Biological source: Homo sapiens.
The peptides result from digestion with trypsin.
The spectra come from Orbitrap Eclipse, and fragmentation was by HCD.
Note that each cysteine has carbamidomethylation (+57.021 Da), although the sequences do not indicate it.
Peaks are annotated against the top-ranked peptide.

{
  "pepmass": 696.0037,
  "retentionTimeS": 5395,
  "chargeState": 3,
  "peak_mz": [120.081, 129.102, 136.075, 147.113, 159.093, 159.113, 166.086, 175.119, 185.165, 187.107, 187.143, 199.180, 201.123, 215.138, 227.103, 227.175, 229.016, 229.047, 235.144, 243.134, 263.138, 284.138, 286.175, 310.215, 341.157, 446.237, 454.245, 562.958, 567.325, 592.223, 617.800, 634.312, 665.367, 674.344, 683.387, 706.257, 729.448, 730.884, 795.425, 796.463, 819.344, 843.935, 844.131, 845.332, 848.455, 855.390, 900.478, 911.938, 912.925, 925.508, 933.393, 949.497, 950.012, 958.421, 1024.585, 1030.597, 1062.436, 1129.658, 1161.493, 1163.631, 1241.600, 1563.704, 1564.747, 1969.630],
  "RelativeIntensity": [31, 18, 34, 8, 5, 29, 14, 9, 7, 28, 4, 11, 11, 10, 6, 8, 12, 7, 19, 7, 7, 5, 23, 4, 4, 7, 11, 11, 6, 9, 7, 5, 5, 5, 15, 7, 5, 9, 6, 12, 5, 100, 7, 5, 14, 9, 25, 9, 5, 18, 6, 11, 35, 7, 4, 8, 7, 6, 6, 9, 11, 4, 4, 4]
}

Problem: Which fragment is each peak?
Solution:
- 166.086: y1 +F
- 592.223: y4 +HCE
- 706.257: y5 +N
- 819.344: y6 +L
- 933.393: y7 +N
- 1062.436: y8 +E
- 1161.493: y9 +V
- 683.387: b6
- 796.463: b7 +I
- 925.508: b8 +E
- 1024.585: b9 +V
- 665.367: b6-18
- 120.081: imm. F
- 159.093: imm. W

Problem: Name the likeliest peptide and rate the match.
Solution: KTPWGIIEVENLNHCEF
Certainty: 99%
Not ruled out: none close

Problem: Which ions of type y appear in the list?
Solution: y1, y4, y5, y6, y7, y8 and y9.